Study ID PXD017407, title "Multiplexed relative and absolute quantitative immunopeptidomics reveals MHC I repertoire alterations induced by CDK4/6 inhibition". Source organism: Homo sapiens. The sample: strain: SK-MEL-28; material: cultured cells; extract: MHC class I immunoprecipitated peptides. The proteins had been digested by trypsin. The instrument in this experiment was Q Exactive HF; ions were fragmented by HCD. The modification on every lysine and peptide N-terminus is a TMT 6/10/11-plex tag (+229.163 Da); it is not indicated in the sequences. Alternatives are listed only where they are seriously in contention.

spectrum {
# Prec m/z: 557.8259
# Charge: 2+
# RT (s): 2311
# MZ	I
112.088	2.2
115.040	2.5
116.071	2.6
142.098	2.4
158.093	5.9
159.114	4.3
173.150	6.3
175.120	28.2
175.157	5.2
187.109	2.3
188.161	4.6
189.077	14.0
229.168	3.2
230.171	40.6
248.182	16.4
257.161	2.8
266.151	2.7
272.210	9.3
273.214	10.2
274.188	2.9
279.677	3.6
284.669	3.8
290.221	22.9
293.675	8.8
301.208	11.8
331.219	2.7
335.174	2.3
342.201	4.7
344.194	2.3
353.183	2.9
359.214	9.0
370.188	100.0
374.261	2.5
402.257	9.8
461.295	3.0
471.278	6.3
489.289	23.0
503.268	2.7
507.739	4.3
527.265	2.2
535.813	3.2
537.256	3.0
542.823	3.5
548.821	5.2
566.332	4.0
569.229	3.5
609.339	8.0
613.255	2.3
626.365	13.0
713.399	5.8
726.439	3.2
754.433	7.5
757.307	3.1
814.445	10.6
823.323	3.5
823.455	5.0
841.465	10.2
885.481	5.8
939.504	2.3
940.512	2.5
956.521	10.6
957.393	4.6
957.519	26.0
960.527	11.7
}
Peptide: ATSPPASVR [secure, 99%]
Modifications: only the fixed ones
Elemental formula: C45[13C]4H84N13[15N]O15
Theoretical neutral mass: 1113.6345 Da
Precursor mass error: +2.5 ppm
Cleavages seen: 6 of 8
Protein: G-protein coupled receptor 143 (GPR143, P51810)
Location: 61-69
Organism: Homo sapiens
Order not fixed by the main ion series: P4-A6
Fragment assignments: 112.088 (imm R-NH3), 158.093 (y1-NH3), 175.120 (y1), 230.171 (cleaved tag), 257.161 (y2-NH3), 266.151 (internal PPA), 273.214 (a1), 274.188 (y2), 301.208 (b1), 344.194 (y3-NH3), 353.183 (internal SPPA), 374.261 (a2), 402.257 (b2), 461.295 (a3), 471.278 (b3-H2O), 489.289 (b3), 548.821 (precursor-H2O++), 609.339 (y6-NH3), 626.365 (y6), 713.399 (y7), 726.439 (a6), 754.433 (b6), 814.445 (y8), 823.455 (b7-H2O), 841.465 (b7)